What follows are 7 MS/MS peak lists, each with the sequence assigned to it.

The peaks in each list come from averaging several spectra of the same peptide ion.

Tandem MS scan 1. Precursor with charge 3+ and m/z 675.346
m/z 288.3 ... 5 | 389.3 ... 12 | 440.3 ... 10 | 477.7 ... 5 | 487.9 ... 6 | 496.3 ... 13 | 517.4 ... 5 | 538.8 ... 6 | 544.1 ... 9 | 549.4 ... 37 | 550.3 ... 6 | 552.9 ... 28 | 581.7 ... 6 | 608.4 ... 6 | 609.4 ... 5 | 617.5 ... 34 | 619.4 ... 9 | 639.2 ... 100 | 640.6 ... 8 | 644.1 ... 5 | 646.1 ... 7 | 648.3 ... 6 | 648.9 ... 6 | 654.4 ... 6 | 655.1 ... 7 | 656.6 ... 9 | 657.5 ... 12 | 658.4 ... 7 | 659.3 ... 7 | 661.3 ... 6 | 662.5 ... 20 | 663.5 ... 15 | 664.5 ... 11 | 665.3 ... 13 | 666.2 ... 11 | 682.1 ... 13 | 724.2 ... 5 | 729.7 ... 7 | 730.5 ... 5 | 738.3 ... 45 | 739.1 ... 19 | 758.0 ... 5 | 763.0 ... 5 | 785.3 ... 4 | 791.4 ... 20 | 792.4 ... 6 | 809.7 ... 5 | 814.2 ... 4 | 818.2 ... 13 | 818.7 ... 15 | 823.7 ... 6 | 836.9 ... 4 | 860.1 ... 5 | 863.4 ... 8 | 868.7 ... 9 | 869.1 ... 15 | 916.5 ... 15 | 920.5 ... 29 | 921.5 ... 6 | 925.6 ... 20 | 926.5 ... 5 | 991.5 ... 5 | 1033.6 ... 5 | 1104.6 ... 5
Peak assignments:
ion	m/z
y2	288.3
y3	389.3
b9++	496.3
y8++	517.4
y4	549.4
y4 isotope	550.3
b10++	552.9
b11++	617.5
y5	662.5
b12++	682.1
b13++	738.3
y6	791.4
y6 isotope	792.4
b14++	818.7
b8	863.4
b15++	869.1
b16-H2O++	916.5
y7	920.5
y7 isotope	921.5
b16++	925.6
b9	991.5
y8	1033.6
b10	1104.6
Candidates, best first:
#1 ALANHDLQQLEELC[Carbamidomethyl]TLR (firm)
Molecular formula: C85H142N26O29S; Species: Schizosaccharomyces pombe

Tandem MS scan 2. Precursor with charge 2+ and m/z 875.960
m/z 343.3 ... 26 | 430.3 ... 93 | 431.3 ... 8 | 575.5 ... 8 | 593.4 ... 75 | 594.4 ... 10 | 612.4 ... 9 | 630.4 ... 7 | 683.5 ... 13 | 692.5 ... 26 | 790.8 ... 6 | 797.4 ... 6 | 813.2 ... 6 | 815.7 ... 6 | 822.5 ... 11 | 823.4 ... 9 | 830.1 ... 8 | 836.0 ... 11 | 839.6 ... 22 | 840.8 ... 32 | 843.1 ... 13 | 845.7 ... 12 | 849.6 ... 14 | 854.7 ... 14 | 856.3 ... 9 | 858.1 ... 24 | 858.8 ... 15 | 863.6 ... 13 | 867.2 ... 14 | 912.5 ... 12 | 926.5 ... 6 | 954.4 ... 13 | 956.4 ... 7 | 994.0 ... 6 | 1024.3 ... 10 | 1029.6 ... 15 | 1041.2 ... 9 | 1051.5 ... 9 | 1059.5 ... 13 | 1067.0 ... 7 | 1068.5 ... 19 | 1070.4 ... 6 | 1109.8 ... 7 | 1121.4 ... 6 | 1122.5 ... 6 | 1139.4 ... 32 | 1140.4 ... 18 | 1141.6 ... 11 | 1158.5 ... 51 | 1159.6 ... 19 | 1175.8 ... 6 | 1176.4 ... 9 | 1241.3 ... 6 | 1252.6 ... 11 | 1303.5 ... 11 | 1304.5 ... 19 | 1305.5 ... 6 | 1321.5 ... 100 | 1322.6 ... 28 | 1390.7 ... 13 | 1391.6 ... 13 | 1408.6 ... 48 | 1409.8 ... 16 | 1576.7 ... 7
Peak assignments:
ion	m/z
y3	343.3
y4	430.3
y4 isotope	431.3
y5-H2O	575.5
y5	593.4
b6	612.4
b7	683.5
y6	692.5
b8	797.4
y7-NH3	822.5
y7	839.6
y15++	840.8
prec-H2O++	867.2
b9	912.5
y8	954.4
y9-NH3	1051.5
b10	1059.5
y9	1068.5
y10-H2O	1121.4
y10	1139.4
y10 isotope	1140.4
b11	1158.5
b11 isotope	1159.6
y11	1252.6
b12	1321.5
b12 isotope	1322.6
b13-H2O	1390.7
b13-H2O isotope	1391.6
b13	1408.6
b15	1576.7
Candidates, best first:
#1 AVISQLANDFVYSPAR (firm)
Molecular formula: C79H123N21O24; Species: Schizosaccharomyces pombe

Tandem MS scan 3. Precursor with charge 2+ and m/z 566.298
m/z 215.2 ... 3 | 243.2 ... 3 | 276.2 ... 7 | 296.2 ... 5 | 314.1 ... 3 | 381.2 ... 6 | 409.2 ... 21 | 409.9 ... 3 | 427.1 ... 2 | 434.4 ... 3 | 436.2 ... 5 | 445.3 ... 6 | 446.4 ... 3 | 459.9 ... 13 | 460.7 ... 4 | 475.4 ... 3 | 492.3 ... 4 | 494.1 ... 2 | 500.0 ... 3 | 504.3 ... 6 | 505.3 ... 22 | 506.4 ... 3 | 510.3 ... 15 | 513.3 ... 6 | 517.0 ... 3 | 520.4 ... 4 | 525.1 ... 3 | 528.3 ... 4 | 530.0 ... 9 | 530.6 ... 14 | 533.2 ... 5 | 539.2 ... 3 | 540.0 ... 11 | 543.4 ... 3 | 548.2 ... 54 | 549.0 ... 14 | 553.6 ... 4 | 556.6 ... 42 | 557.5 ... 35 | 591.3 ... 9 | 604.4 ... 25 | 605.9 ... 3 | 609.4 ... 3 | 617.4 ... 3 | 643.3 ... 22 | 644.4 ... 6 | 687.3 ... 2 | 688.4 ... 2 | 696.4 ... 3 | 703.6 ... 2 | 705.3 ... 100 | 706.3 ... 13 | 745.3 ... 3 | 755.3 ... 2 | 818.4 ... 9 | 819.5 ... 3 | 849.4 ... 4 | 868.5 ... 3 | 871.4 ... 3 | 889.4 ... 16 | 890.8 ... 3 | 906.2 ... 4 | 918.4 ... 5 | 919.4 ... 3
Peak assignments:
ion	m/z
a2	215.2
b2	243.2
y2	276.2
b3-H2O	296.2
b3	314.1
b4-H2O	409.2
y4	505.3
y4 isotope	506.4
b5-H2O	510.3
b5	528.3
y5	604.4
b6-H2O	609.4
y6-H2O	687.3
y6-NH3	688.4
y6	705.3
y6 isotope	706.3
y7	818.4
y7 isotope	819.5
y8-H2O	871.4
y8	889.4
Candidates, best first:
#1 EIALTVNDEK (firm)
Molecular formula: C48H82N12O19; Species: Schizosaccharomyces pombe

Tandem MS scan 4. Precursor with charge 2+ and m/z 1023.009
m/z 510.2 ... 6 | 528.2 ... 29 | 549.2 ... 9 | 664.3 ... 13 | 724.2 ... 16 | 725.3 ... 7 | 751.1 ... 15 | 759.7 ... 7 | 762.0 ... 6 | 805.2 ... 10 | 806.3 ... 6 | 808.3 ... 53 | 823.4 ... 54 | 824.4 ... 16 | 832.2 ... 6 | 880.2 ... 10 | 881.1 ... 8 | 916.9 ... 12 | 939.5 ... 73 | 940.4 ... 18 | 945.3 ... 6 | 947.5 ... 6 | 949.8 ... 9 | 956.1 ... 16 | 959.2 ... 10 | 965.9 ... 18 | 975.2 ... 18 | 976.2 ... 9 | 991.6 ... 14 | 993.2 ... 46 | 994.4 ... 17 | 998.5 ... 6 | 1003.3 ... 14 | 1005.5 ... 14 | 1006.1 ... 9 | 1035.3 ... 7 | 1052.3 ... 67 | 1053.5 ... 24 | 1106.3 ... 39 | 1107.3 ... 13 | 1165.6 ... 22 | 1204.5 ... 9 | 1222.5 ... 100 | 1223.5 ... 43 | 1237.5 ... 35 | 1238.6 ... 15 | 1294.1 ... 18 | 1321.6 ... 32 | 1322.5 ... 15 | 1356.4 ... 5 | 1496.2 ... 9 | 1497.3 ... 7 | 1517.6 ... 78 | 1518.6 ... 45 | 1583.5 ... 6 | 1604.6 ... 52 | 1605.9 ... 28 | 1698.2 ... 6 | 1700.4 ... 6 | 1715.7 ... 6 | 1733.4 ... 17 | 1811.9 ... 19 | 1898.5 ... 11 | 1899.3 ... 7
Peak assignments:
ion	m/z
b5-H2O	510.2
b5	528.2
y5	549.2
y6	664.3
b7	724.2
b7 isotope	725.3
y7	751.1
y15++	759.7
b8-H2O	805.2
b8-H2O isotope	806.3
y8	808.3
b8	823.4
b8 isotope	824.4
b9	880.2
y18++	916.9
y9	939.5
y9 isotope	940.4
y19++	965.9
b10	993.2
y10-NH3	1035.3
y10	1052.3
y10 isotope	1053.5
b11	1106.3
b11 isotope	1107.3
y11	1165.6
y12-H2O	1204.5
y12	1222.5
y12 isotope	1223.5
b12	1237.5
b12 isotope	1238.6
y13	1321.6
y13 isotope	1322.5
y15	1517.6
y15 isotope	1518.6
b16	1583.5
y16	1604.6
y17-H2O	1715.7
b18	1811.9
Candidates, best first:
#1 DPVESPVVGIIMGSDSDLSK (firm)
Molecular formula: C87H145N21O33S; Species: Schizosaccharomyces pombe

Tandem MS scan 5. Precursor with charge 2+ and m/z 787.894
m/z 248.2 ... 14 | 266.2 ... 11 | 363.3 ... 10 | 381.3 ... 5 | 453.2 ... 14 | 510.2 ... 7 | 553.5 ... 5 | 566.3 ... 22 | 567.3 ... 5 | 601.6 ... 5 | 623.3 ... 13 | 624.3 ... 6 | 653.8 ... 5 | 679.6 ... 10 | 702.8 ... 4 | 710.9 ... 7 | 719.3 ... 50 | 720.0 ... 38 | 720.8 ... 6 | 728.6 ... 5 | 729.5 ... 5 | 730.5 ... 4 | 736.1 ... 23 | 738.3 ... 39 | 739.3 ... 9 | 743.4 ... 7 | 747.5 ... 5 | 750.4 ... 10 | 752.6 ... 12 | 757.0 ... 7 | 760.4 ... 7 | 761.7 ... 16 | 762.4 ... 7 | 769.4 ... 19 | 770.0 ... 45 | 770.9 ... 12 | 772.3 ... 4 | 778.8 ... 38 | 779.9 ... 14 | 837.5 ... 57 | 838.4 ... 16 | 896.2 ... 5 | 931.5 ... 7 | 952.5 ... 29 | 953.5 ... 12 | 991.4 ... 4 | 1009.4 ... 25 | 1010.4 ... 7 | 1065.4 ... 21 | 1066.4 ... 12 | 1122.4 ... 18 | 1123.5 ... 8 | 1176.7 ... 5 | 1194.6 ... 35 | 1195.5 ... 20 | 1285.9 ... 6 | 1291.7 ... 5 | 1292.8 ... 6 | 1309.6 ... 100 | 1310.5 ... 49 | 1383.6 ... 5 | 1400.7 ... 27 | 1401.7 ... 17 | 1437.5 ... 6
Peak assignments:
ion	m/z
b2-H2O	248.2
b2	266.2
b3-H2O	363.3
b3	381.3
y3	453.2
b4	510.2
y4	566.3
y4 isotope	567.3
b5	623.3
b5 isotope	624.3
y12++	719.3
b6	738.3
b6 isotope	739.3
y6	750.4
prec-H2O++	778.8
y7	837.5
y7 isotope	838.4
y8	952.5
y8 isotope	953.5
b9-H2O	991.4
b9	1009.4
b9 isotope	1010.4
y9	1065.4
y9 isotope	1066.4
y10-H2O	1176.7
y10	1194.6
y10 isotope	1195.5
y11-H2O	1291.7
y11	1309.6
y11 isotope	1310.5
b12-NH3	1383.6
b12	1400.7
b12 isotope	1401.7
Candidates, best first:
#1 HKDELDSAIIYDR (firm)
Molecular formula: C68H107N19O24; Species: Schizosaccharomyces pombe

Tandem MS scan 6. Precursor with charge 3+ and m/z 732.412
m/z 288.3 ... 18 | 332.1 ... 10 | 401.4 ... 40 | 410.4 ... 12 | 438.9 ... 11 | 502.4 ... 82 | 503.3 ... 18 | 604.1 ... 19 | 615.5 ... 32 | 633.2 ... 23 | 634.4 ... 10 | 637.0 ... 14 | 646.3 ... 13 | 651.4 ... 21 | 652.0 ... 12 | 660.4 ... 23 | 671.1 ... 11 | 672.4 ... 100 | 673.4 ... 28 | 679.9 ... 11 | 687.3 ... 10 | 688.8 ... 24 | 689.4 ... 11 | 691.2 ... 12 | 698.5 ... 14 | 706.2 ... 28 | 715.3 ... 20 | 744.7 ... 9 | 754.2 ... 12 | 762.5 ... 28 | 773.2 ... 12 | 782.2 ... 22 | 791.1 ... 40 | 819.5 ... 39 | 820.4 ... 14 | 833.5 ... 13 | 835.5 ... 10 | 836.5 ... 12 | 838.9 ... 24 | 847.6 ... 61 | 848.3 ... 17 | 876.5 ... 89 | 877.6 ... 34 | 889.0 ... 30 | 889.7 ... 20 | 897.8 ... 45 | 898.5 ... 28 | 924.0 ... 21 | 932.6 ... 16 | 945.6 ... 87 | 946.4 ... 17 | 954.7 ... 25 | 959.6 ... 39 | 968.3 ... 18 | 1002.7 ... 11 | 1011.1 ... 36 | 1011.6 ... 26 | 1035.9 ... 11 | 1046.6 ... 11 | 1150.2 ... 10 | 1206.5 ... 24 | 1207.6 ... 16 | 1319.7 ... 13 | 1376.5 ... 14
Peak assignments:
ion	m/z
y2	288.3
b3	332.1
y3	401.4
y7++	410.4
y8++	438.9
y4	502.4
y4 isotope	503.3
b12++	604.1
y5	615.5
b6	633.2
b13-H2O++	651.4
b13++	660.4
y6	672.4
y6 isotope	673.4
b14-H2O++	679.9
b14++	688.8
b15++	762.5
y15++ or b16-H2O++	782.2
b16++	791.1
y7	819.5
y7 isotope	820.4
b8	835.5
b17++	847.6
y8	876.5
y8 isotope	877.6
b18-H2O++	889.0
b18++	897.8
y18++	932.6
b19-H2O++	945.6
b19++	954.7
y19++	968.3
b20++	1011.1
y10	1046.6
b12	1206.5
b12 isotope	1207.6
b13	1319.7
Candidates, best first:
#1 IFAGPFTTSLNGLGFGITLLR (firm)
Molecular formula: C104H163N25O27; Species: Schizosaccharomyces pombe

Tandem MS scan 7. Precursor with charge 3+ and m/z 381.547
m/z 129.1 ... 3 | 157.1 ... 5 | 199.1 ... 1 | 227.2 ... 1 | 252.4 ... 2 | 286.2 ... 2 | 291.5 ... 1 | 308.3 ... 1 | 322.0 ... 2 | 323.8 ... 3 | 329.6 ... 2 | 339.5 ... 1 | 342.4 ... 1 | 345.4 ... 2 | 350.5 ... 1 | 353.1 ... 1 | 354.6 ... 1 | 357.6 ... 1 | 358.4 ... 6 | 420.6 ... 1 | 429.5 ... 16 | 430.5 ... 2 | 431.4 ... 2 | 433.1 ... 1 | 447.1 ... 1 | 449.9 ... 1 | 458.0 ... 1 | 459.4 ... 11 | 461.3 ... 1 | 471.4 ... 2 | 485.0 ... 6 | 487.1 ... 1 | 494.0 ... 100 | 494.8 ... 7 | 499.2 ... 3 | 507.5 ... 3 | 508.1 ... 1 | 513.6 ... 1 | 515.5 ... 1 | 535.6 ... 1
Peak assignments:
ion	m/z
a2	129.1
b2	157.1
y7++	429.5
y4	459.4
y8++	494.0
Candidates, best first:
#1 GVELERVQGR (firm)
Molecular formula: C47H83N17O16; Species: Schizosaccharomyces pombe

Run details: Organism(s): Schizosaccharomyces pombe. The fragments were produced by CID. Fragment masses are of low resolution, good to about 0.5 m/z.